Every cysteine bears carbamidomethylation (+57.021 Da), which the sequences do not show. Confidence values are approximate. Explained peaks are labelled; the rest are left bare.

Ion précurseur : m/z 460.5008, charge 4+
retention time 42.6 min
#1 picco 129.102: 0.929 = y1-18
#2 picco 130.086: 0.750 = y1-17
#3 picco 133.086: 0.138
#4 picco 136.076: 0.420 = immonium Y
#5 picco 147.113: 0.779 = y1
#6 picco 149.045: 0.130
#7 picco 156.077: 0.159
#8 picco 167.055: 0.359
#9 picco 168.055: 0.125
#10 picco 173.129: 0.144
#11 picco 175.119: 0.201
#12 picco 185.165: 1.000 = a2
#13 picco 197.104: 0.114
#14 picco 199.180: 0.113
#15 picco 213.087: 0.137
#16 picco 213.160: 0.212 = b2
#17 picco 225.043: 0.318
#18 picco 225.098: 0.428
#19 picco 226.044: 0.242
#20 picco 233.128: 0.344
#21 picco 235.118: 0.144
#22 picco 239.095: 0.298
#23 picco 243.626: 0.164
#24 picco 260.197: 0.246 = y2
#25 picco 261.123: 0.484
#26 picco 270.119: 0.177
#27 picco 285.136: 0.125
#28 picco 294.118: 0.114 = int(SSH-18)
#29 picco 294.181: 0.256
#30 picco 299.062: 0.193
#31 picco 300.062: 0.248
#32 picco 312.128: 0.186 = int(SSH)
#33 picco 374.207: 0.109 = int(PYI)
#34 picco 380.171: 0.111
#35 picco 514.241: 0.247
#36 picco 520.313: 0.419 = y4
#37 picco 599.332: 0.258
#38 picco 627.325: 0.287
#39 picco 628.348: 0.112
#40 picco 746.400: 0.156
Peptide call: LVLSSHSPDVFHPYIK
How sure: highly likely
Modified residues: none; Formula: C87H131N21O23; Theoretical neutral mass: 1837.9727 Da; Mass error: +0.8 ppm; Backbone bonds with an ion: 4 of 15; Order not shown by the fragments: L1-V2, L3-H12, P13-Y14

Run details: Digestion enzyme: trypsin. Fragmentation was carried out by HCD.